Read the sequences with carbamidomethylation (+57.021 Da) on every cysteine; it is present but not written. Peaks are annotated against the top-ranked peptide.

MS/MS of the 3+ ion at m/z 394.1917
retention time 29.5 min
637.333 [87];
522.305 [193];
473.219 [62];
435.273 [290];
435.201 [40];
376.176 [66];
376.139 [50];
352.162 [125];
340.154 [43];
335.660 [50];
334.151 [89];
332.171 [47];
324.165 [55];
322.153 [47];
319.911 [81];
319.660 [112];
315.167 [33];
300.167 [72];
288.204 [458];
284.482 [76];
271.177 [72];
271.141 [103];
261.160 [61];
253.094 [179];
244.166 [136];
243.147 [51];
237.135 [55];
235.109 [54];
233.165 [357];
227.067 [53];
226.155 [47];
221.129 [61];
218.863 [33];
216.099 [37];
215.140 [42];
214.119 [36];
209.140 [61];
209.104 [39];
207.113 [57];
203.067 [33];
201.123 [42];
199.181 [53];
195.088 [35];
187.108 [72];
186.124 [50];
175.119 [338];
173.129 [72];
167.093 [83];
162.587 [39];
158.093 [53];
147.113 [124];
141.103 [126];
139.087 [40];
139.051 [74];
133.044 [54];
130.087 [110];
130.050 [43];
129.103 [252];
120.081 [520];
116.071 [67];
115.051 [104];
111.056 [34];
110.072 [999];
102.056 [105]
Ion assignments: [(120.081, "imm(F)"), (288.204, "y2"), (175.119, "y1"), (435.273, "y3"), (522.305, "y4"), (102.056, "imm(E)"), (637.333, "y5"), (271.177, "y2-17"), (300.167, "b2"), (158.093, "y1-17")]
First choice: GK(gg)EDDSFLR
Confidence in the match: 0.99
Mods: a diglycine remnant of ubiquitin on K2
Chemical formula: C49H77N15O19
Calculated monoisotopic mass: 1179.5520 Da
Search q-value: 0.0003
Source protein: DNA-directed RNA polymerase I subunit RPA2 (POLR1B, Q9H9Y6)
Residues whose order the peaks leave open: G1-K2, E3-D4

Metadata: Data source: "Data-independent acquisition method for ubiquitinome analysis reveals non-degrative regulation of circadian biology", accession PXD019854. Source organism: Homo sapiens. Recorded for this sample: strain: U2OS; material: cells; treatment: MG132 (proteasome inhibitor); dose: 10 µM; time: 4 h; medium: DMEM with 10% fetal bovine serum; extract: diGly (K-ε-GG) antibody enrichment; fraction: pool P2. Proteolytic enzyme: trypsin. Spectra were acquired by HCD fragmentation; the instrument was Q Exactive.